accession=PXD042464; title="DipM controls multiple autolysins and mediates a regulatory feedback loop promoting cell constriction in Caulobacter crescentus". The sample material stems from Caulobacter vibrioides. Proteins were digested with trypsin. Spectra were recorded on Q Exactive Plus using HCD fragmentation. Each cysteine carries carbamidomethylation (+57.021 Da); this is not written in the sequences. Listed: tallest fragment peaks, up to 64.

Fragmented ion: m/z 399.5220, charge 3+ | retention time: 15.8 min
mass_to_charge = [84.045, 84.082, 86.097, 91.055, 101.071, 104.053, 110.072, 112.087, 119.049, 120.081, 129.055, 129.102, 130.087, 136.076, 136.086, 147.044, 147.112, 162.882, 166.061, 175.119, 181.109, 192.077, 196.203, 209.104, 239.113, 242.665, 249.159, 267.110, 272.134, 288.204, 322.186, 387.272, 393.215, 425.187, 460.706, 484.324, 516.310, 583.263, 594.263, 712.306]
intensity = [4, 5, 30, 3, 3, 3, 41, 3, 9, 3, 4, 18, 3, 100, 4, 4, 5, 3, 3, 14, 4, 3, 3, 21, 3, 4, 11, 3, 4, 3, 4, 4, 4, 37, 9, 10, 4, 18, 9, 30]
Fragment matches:
y1 175.119
y4 583.263
y5 712.306
y6^2 425.187
y7^2 460.706
y2-NH3 272.134
a2 249.159
internal AH-CO 181.109
internal AH 209.104
internal HE-CO 239.113
internal HE 267.110
internal LAH 322.186
E-H2O immonium 84.045
L/I immonium 86.097
M immonium 104.053
H immonium 110.072
R-NH3 immonium 112.087
Y immonium 136.076
Sequence: YLAHEYMNR
Match confidence: 0.99
Mods: none
Molecular formula: C53H77N15O15S
Theoretical neutral mass: 1195.5444 Da
Precursor mass error: -0.2 ppm
Intensity explained: 75%
Cleavages seen: 5 of 8
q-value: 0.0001
Source protein: Methyltransferase (CCNA_01069, A0A0H3C8J9)
Observed mass: 1195.544 Da
Stretches of unproven order: Y1-L2, Y6-N8